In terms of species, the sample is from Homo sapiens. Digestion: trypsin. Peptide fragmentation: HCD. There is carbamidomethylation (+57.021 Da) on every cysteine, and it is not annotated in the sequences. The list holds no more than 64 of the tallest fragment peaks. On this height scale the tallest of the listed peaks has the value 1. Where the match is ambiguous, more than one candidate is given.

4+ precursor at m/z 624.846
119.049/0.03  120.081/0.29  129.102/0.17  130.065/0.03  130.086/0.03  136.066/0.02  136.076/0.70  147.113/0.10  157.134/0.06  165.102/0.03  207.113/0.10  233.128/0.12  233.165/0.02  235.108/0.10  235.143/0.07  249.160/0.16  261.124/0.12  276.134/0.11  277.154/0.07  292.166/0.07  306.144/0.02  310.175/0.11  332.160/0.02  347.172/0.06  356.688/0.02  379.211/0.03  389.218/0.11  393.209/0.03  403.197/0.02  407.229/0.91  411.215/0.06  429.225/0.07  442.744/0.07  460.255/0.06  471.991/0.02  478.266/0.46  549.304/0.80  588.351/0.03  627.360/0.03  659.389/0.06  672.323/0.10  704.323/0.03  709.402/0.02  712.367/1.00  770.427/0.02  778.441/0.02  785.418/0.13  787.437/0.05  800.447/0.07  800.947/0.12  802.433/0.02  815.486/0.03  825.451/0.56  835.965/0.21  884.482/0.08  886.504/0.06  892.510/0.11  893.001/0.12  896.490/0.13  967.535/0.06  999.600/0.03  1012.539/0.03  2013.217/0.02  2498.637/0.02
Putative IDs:
1) KYHGWIVQKIFQAALYAAPYK at M+1: probable, 90%
Modifications: none | Molecular formula: C123H179N29O27 | Monoisotopic mass: 2494.3525 Da | Backbone bonds with an ion: 16 of 20 | Taxon: Homo sapiens | Observed mass: 2495.355 Da (M+1 peak) | Order not shown by the fragments: K1-Y2, G4-W5, K9-I10, F11-Q12
Peaks accounted for:
m/z 147.113: y1
m/z 310.175: y2
m/z 407.229: y3
m/z 478.266: y4
m/z 549.304: y5
m/z 712.367: y6
m/z 356.688: y6++
m/z 825.451: y7
m/z 896.490: y8
m/z 967.535: y9
m/z 292.166: b2
m/z 429.225: b3
m/z 672.323: b5
m/z 785.418: b6
m/z 393.209: b6++
m/z 884.482: b7
m/z 442.744: b7++
m/z 1012.539: b8
m/z 627.360: b10++
m/z 800.447: b13++
m/z 835.965: b14++
m/z 892.510: b15++
m/z 129.102: y1-H2O
m/z 130.086: y1-NH3
m/z 389.218: y3-H2O
m/z 460.255: y4-H2O
m/z 411.215: b3-H2O
m/z 207.113: int YA-CO
m/z 233.128: int PY-CO
m/z 235.108: int YA
m/z 249.160: int LY-CO
m/z 261.124: int PY
m/z 276.134: int FQ
m/z 277.154: int LY
m/z 306.144: int YAA
m/z 332.160: int APY
m/z 347.172: int FQA
m/z 403.197: int YAAP
m/z 120.081: Imm-F
m/z 136.076: Imm-Y
m/z 800.947: b13++ 13C